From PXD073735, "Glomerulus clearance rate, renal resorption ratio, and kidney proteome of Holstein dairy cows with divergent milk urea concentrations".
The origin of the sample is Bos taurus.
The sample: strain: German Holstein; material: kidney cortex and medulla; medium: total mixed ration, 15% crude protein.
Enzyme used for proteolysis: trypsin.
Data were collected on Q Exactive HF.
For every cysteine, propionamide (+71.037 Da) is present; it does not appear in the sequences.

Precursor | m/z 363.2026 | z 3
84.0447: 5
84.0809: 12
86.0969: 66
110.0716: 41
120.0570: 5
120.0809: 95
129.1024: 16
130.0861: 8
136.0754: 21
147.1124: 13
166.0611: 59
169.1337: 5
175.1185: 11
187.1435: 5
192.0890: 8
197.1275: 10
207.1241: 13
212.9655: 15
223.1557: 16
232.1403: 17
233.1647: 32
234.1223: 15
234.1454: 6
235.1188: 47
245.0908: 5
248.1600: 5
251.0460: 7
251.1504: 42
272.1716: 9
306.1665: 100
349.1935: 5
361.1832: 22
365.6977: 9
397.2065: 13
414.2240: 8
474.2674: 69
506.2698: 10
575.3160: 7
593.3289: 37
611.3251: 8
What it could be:
* FLPHPVYSK, 0.99
Mods: none
Calculated mass: 1086.5862 Da
Mass error: -0.2 ppm
Intensity explained: 43%
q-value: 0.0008
What each peak is:
84.0809,imm(K-NH3)
86.0969,imm(L/I)
110.0716,imm(H)
120.0809,imm(F)
129.1024,y1-H2O
130.0861,y1-NH3
136.0754,imm(Y)
147.1124,y1
233.1647,a2
234.1454,y2
365.6977,y6(2+)
397.2065,y3
414.2240,y7(2+)
575.3160,y5-H2O
593.3289,y5